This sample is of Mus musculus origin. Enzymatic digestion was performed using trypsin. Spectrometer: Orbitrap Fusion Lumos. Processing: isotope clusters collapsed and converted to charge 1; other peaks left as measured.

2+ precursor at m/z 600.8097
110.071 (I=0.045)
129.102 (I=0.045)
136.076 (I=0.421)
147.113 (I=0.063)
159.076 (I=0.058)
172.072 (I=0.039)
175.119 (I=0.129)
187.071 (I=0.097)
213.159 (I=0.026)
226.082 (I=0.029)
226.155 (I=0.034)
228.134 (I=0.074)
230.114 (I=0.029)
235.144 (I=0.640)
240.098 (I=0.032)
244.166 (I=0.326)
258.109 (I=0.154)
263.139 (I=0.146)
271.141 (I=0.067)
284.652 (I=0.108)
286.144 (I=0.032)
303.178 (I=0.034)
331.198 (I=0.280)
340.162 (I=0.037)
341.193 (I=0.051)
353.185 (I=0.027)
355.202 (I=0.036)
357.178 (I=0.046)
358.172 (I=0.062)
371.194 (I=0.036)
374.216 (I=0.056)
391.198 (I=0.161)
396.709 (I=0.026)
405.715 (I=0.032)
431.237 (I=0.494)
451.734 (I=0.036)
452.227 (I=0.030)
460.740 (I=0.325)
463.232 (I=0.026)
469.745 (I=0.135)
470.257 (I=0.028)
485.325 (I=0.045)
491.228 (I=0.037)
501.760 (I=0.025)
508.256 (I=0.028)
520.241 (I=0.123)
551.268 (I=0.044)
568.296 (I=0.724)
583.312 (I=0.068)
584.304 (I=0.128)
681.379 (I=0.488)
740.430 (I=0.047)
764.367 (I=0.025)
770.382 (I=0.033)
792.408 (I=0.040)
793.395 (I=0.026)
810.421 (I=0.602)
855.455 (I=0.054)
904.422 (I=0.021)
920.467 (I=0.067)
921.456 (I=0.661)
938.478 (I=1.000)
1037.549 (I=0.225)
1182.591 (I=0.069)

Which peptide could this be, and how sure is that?
YVQELHGAQR
Certainty: secure

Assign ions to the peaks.
938.48 = y8; 568.30 = y5; 921.46 = y8-NH3; 235.14 = a2; 810.42 = y7; 431.24 = y4; 681.38 = y6; 136.08 = imm Y; 460.74 = y8-H2O 2+; 1037.55 = y9; 391.20 = b3; 258.11 = int. QE; 263.14 = b2; 469.75 = y8 2+; 175.12 = y1; 520.24 = b4; 284.65 = y5 2+; 228.13 = int. VQ; 920.47 = y8-H2O; 374.22 = y3; 341.19 = y6 2+; 357.18 = int. VQE; 110.07 = imm H; 551.27 = y5-NH3; 792.41 = y7-H2O; 371.19 = int. QEL; 303.18 = y2; 770.38 = b6; 405.72 = y7 2+; 240.10 = int. QE-H2O; 230.11 = int. QE-CO; 353.19 = int. QEL-H2O; 396.71 = y7-H2O 2+; 793.40 = y7-NH3